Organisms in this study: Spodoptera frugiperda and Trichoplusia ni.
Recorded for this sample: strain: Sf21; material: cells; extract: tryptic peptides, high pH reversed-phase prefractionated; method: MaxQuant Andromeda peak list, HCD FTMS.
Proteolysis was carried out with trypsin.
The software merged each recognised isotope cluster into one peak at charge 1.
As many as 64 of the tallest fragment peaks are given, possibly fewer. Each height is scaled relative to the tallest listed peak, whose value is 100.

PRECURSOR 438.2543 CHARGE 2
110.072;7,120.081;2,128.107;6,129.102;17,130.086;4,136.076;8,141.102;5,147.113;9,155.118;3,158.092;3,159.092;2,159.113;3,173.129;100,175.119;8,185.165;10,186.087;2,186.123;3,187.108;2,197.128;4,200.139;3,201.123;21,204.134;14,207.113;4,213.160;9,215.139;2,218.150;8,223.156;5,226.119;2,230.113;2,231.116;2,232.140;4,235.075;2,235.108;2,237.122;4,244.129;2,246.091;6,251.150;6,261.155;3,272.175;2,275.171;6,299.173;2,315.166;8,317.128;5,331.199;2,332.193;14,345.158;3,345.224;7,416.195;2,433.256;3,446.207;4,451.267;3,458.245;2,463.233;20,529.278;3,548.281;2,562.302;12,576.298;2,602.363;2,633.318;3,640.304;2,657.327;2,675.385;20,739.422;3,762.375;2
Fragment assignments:
* 129.102 = y1-H2O
* 130.086 = y1-NH3
* 147.113 = y1
* 158.092 = int NA-CO
* 173.129 = a2
* 185.165 = int VL-CO
* 186.087 = int NA
* 200.139 = y2-H2O
* 201.123 = b2
* 213.160 = int VL
* 218.150 = y2
* 231.116 = int VM
* 246.091 = int MN
* 315.166 = y3-NH3
* 317.128 = int MNA
* 332.193 = y3
* 345.158 = int VMN
* 416.195 = int VMNA
* 446.207 = y4-NH3
* 458.245 = int LVMN
* 463.233 = y4
* 562.302 = y5
* 675.385 = y6
First choice: TVLVMNAK (very strong)
Mods: none | Monoisotopic mass: 874.4946 Da | Precursor mass error: -0.7 ppm | Explained intensity: 65% | Protein's organism: Spodoptera frugiperda | Observed mass: 874.494 Da